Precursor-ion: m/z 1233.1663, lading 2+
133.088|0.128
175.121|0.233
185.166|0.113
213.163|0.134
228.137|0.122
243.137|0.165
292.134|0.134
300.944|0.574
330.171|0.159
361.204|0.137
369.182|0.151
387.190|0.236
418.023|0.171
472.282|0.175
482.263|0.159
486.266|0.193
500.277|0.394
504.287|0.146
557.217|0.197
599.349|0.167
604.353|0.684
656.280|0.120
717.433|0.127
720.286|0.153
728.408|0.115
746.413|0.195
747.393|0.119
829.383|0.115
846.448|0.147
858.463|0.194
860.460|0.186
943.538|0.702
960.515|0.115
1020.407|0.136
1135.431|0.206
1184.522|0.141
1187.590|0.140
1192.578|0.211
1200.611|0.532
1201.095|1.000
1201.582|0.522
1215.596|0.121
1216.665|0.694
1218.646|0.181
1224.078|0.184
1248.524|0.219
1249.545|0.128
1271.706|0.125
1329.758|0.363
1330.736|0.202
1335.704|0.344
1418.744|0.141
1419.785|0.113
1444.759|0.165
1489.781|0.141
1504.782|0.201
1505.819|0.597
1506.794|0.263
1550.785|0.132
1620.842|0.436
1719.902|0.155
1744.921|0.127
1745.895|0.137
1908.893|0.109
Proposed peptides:
#1 IETGVVFVN(+0.98)SFGGTLPELPFGGVK - 90%
Error: +11.8 ppm | Backbone bonds with an ion: 10 of 23 | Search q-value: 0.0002 | Stretches of unproven order: I1-E2, T3-V5, S10-F11, G12-L15, P16-E17, P19-K24
Peak annotations: {"y9": 943.538, "y6": 604.353, "y15": 1505.819, "y16": 1620.842, "b5": 500.277, "int. ETGV": 387.190, "b15-18": 1504.782, "b7": 746.413, "y17^2+": 860.460, "a5": 472.282, "b6": 599.349, "b2": 243.137, "b5-18": 482.263, "y17": 1719.902, "int. SFG": 292.134, "y7": 717.433, "y13": 1271.706, "b7-18": 728.408, "b9": 960.515}

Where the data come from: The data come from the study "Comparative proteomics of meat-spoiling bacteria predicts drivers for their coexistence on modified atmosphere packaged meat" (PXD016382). Experimental condition: material: bacterial cells; medium: meat simulation medium; time: exponential growth phase. Proteolysis was carried out with trypsin. Peptides were fragmented with HCD and the spectra were recorded on Q Exactive HF-X.